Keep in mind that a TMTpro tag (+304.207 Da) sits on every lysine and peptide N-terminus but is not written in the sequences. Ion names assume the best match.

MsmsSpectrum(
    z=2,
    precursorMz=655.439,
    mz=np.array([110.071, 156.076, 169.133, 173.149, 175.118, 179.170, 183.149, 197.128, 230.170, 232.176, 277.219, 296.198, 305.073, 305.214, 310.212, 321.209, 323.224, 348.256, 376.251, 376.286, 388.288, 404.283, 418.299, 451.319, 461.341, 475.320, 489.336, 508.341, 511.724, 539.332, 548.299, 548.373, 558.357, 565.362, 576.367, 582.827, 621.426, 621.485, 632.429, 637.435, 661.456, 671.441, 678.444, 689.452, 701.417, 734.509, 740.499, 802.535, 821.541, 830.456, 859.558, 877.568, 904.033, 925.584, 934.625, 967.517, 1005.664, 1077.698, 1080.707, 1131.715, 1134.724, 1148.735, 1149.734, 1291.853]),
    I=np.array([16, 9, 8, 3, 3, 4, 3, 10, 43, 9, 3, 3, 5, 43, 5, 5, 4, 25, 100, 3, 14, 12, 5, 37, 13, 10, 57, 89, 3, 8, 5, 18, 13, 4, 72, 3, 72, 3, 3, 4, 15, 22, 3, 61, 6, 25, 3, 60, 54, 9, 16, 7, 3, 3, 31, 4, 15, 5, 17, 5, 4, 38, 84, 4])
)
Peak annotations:
305.21: cleaved tag
348.26: a1
376.25: b1
451.32: y1
461.34: a2
489.34: b2
508.34: y2
548.37: a3
558.36: b3-H2O
576.37: b3
621.43: y3
661.46: a4
671.44: b4-H2O
689.45: b4
734.51: y4
802.54: b5
821.54: y5
859.56: b6
934.63: y6
Match: AISILGK
Estimated probability: 60%
Next best: ALSLIGK (35%)
Precursor neutral mass: 1308.863 Da

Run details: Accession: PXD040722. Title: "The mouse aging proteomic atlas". In terms of species, the sample is from Mus musculus. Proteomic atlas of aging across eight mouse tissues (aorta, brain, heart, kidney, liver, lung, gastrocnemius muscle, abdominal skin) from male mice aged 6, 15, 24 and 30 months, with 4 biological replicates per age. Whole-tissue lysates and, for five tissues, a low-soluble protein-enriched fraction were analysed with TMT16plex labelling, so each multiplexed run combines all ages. Sample details: strain: C57BL/6J; genotype: wild type; mixed in run: ages 6, 15, 24 and 30 months. Digested with trypsin. Spectra were acquired on Orbitrap Fusion Lumos.